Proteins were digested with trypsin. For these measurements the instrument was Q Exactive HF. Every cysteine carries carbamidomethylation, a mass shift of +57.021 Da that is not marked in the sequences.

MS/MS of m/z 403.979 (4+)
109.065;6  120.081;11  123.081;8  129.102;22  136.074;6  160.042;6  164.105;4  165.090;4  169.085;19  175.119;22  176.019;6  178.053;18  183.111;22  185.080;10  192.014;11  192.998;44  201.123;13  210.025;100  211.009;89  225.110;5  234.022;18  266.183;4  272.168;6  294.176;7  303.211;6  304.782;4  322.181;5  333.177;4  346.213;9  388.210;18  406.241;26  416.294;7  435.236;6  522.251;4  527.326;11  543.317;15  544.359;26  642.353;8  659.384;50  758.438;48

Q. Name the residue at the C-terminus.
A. It is arginine (R).

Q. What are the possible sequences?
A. EVADLKAQVDQLKR
How sure: confident, 99%

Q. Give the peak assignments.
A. 175.119 -> y1+, 201.123 -> a2+, 303.211 -> y2+, 416.294 -> y3+, 435.236 -> y7-NH3++, 527.326 -> y4-NH3+, 543.317 -> y9++, 544.359 -> y4+, 642.353 -> y5-NH3+, 659.384 -> y5+, 758.438 -> y6+

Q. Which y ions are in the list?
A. y1, y2, y3, y4, y5, y6 and y9.